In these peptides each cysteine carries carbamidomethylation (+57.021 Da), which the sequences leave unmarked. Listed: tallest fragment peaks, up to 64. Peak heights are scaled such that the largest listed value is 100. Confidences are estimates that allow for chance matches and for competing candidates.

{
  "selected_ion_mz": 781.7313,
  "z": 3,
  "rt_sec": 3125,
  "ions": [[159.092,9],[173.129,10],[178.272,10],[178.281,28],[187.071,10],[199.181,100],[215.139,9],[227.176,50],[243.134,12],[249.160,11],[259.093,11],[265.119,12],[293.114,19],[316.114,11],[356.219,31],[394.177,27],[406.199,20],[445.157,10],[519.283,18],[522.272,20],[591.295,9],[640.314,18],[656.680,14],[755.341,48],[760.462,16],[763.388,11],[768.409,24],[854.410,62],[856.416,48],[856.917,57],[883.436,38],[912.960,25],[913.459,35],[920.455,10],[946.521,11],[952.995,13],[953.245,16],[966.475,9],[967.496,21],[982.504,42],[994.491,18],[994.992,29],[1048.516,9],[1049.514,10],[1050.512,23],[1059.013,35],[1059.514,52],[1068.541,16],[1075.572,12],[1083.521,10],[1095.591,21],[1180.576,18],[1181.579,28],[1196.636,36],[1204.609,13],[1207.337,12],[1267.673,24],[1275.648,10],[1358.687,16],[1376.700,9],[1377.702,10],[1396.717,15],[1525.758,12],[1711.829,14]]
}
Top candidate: unknown

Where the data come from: Organisms in this study: Homo sapiens and Mus musculus. Experimental condition: genotype: JMJD5 wild type. Protein digestion was performed with trypsin. How were the spectra acquired? On Orbitrap Fusion Lumos, using HCD.